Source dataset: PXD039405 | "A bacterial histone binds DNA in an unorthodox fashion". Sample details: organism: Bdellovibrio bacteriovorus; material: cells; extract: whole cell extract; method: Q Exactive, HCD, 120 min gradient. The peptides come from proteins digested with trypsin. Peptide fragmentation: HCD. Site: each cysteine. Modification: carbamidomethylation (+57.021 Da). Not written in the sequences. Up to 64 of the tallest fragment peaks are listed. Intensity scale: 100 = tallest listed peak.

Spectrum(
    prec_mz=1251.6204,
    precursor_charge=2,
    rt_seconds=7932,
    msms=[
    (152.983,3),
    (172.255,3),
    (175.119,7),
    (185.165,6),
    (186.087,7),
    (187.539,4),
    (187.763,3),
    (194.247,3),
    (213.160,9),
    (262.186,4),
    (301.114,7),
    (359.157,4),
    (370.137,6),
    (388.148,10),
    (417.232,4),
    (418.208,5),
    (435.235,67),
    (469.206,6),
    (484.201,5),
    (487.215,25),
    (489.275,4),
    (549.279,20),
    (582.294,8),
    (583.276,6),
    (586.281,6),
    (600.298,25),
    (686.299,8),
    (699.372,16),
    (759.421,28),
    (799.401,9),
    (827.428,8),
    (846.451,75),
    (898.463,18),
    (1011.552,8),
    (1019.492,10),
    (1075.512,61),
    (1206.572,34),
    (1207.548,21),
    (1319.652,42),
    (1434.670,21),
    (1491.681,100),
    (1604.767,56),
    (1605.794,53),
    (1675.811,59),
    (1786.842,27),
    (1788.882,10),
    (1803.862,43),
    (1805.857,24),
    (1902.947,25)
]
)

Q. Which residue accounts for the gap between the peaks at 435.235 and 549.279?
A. A difference of 114.044 is observed; it matches asparagine (N), residue mass 114.043.

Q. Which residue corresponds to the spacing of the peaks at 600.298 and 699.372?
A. The spacing of 99.074 matches valine (V), whose residue mass is 99.068.

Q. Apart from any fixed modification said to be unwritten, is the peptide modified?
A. Modifications to report: none.

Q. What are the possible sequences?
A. IVSDGQVQALGDLMGGDSPLNPYR
Match confidence: 99%

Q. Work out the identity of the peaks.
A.
| m/z | ion |
|---|---|
| 175.119 | y1 |
| 185.165 | a2 |
| 186.087 | internal GQ |
| 213.160 | b2 |
| 301.114 | internal DGQ |
| 359.157 | internal VSDG |
| 388.148 | internal SDGQ |
| 418.208 | y3-NH3 |
| 435.235 | y3 |
| 549.279 | y4 |
| 582.294 | b6-H2O |
| 583.276 | b6-NH3 |
| 600.298 | b6 |
| 699.372 | b7 |
| 759.421 | y6 |
| 827.428 | b8 |
| 846.451 | y7 |
| 898.463 | b9 |
| 1011.552 | b10 |
| 1075.512 | y10 |
| 1206.572 | y11 |
| 1319.652 | y12 |
| 1434.670 | y13 |
| 1491.681 | y14 |
| 1604.767 | y15 |
| 1675.811 | y16 |
| 1786.842 | y17-NH3 |
| 1803.862 | y17 |
| 1902.947 | y18 |